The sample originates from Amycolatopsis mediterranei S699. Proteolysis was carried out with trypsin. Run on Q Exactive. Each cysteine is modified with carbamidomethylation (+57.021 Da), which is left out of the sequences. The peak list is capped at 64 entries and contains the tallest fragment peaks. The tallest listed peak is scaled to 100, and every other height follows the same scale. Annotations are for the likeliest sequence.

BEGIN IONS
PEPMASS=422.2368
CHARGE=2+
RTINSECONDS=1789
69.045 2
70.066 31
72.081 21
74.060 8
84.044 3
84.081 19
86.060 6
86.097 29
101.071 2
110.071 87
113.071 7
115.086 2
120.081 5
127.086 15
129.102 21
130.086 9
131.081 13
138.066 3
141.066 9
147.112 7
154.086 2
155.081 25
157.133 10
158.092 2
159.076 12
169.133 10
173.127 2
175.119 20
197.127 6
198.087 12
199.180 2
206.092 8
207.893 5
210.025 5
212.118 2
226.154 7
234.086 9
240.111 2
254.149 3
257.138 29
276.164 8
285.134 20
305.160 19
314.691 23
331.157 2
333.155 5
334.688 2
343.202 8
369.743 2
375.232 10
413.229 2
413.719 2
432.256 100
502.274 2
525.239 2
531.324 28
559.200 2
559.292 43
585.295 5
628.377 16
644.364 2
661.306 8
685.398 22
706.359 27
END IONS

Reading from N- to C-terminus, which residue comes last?
Arginine, written R.

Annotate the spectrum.
175.119,y1 +R
276.164,y2 +T
375.232,y3 +V
432.256,y4 +G
531.324,y5 +V
628.377,y6 +P
314.691,y6²⁺
685.398,y7 +G
343.202,y7²⁺
159.076,b2 +GT
158.092,y1-NH3
334.688,y7-NH3²⁺
141.066,b2-H2O
198.087,b3-H2O
131.081,a2
413.229,prec-H2O²⁺
413.719,prec-NH3²⁺
127.086,int(GP-CO)
155.081,int(GP)
169.133,int(PV-CO)
197.127,int(PV)
254.149,int(GPV)
70.066,immonium P
72.081,immonium V
74.060,immonium T

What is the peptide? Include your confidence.
- GTGPVGVTR | 99%